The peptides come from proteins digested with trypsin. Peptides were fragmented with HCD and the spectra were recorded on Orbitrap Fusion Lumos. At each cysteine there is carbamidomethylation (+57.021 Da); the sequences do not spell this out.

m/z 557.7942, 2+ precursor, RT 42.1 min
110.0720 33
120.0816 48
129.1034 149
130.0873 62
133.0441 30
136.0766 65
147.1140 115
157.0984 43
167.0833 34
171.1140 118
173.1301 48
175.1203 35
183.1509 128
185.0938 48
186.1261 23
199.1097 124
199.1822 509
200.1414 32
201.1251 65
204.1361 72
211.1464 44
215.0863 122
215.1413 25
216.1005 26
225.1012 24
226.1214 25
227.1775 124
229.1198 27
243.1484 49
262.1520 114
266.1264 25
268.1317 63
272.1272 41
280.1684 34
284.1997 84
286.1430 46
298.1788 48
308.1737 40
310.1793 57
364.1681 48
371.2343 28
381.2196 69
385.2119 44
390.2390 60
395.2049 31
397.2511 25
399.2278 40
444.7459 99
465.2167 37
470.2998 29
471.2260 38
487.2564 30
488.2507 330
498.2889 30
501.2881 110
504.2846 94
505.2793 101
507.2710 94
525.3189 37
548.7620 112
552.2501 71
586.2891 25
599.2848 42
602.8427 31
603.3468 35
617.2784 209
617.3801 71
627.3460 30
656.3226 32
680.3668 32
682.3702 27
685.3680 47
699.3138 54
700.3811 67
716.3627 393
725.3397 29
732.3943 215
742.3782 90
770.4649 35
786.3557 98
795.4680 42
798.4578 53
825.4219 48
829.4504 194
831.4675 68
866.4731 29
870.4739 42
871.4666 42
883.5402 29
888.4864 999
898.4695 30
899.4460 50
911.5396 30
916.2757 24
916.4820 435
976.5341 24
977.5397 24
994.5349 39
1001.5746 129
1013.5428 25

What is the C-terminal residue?
Arginine (R).

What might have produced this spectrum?
TPSLVEPQ(deam)SR (95%)

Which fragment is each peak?
916.4820 (y8); 716.3627 (y6); 488.2507 (y4); 829.4504 (y7); 199.1097 (b2); 171.1140 (a2); 262.1520 (y2); 507.2710 (y9²⁺); 381.2196 (b4-H2O); 268.1317 (b3-H2O); 899.4460 (y8-NH3); 298.1788 (internal PSL); 286.1430 (b3); 599.2848 (y5-H2O); 399.2278 (b4); 471.2260 (y4-NH3); 175.1203 (y1); 280.1684 (internal PSL-H2O); 898.4695 (y8-H2O); 627.3460 (b6); 371.2343 (a4); 1013.5428 (y9); 397.2511 (internal PSLV)

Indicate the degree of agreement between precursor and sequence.
By calculation the m/z is 557.7906, which means an error of +6.5 ppm.

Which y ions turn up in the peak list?
y1, y2, y4, y6, y7, y8 and y9.